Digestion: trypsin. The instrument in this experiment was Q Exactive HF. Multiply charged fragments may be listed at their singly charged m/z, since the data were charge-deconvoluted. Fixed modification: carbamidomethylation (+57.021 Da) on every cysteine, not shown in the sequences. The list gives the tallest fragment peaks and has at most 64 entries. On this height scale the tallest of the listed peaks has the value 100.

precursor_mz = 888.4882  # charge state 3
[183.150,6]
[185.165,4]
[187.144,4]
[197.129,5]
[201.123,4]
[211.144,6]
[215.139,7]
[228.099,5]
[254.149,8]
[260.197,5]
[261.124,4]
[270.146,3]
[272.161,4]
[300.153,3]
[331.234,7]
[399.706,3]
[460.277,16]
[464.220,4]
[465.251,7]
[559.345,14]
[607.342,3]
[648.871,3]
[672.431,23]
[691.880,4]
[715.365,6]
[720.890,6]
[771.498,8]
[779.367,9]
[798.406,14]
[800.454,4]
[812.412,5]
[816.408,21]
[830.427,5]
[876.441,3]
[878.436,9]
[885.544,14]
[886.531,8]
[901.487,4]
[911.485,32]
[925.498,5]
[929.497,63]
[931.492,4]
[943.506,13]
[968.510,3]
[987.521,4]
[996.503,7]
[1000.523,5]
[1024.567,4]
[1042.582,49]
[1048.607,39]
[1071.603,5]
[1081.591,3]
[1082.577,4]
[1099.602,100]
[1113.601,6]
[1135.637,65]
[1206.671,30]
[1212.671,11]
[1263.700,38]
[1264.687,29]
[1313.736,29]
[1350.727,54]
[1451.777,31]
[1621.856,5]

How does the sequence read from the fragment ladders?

Precursor neutral mass is 2662.443 Da (m/z 888.4882, charge state 3+).

The y series is read from the C-terminus and starts from water plus a proton (19.018):
y2 260.197: +241.179 = a gap, perhaps K + L/I
y3 331.234: +71.037 = A
y4 460.277: +129.043 = E
y5 559.345: +99.068 = V
y6 672.431: +113.086 = L/I
y7 771.498: +99.067 = V
y8 885.544: +114.046 = N
y9 1048.607: +163.063 = Y
y10 1135.637: +87.030 = S
y11 1206.671: +71.034 = A
y12 1263.700: +57.029 = G
y13 1350.727: +87.027 = S
y14 1451.777: +101.050 = T
Beyond the last y ion, up to the whole peptide (MH+): 1211.67 = a stretch that the mass alone does not identify

b ions: N-terminus first, starting mass one proton (1.007):
b2 197.129: +196.122 = a gap, perhaps P + V
b3 254.149: +57.020 = G
b ion 715.365: +461.216 = a stretch that the mass alone does not identify
b ion 816.408: +101.043 = T
b ion 929.497: +113.089 = L/I
b ion 1042.582: +113.085 = L/I
b ion 1099.602: +57.020 = G
b ion 1212.671: +113.069 = L/I
b ion 1313.736: +101.065 = T

The steps fix [196.122]G[461.216]TLLGLTSGASYNVLVEA[241.179], where a mass stands for residues that they leave open. Each L may be isoleucine.

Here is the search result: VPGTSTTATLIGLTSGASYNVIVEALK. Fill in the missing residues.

196.122 Da is VP, whose residues add up to 196.121.
461.216 Da is TSTTA, whose residues add up to 461.212.
241.179 Da is LK, whose residues add up to 241.179.
Calculated mass 2662.443 Da; observed 2662.443 Da.

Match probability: 0.95
Annotated peaks:
- 187.144: int(TL-CO)
- 197.129: b2
- 215.139: int(TL)
- 254.149: b3
- 260.197: y2
- 272.161: int(GLT)
- 300.153: int(VEA)
- 331.234: y3
- 460.277: y4
- 559.345: y5
- 672.431: y6
- 715.365: b8
- 771.498: y7
- 798.406: b9-H2O
- 816.408: b9
- 885.544: y8
- 911.485: b10-H2O
- 929.497: b10
- 1024.567: b11-H2O
- 1042.582: b11
- 1048.607: y9
- 1071.603: a12
- 1081.591: b12-H2O
- 1099.602: b12
- 1135.637: y10
- 1206.671: y11
- 1212.671: b13
- 1263.700: y12
- 1313.736: b14
- 1350.727: y13
- 1451.777: y14